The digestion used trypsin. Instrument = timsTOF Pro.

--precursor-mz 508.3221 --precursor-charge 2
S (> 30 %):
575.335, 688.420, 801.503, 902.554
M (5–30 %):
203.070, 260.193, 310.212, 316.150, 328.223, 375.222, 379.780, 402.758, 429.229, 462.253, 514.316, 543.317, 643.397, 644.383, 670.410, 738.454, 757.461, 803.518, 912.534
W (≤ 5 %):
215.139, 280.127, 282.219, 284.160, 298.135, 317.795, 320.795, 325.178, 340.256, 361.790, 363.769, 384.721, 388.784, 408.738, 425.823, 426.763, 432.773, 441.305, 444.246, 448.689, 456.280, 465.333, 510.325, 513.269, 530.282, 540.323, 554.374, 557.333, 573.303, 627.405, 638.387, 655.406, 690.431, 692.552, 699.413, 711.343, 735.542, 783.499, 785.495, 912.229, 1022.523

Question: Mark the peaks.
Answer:
260.193,y2 +LK
375.222,y3 +D
462.253,y4 +S
575.335,y5 +L
688.420,y6 +L
801.503,y7 +I
902.554,y8 +T
215.139,b2 +IT
328.223,b3 +I
441.305,b4 +L
444.246,y4-H2O
557.333,y5-H2O
670.410,y6-H2O
783.499,y7-H2O
310.212,b3-H2O
316.150,internal LSD
340.256,internal ILL
429.229,internal LLSD

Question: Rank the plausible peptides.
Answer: ITILLSDLK
Match confidence: 99%

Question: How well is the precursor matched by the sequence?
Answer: With a calculated m/z of 508.3235, the error comes to -2.8 ppm.

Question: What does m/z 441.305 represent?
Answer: The identity of the m/z 441.305 peak is b4: the first 4 residues (ITIL), charge 1+.

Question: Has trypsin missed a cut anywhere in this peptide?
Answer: No missed sites.

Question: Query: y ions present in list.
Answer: y2, y3, y4, y5, y6, y7 and y8.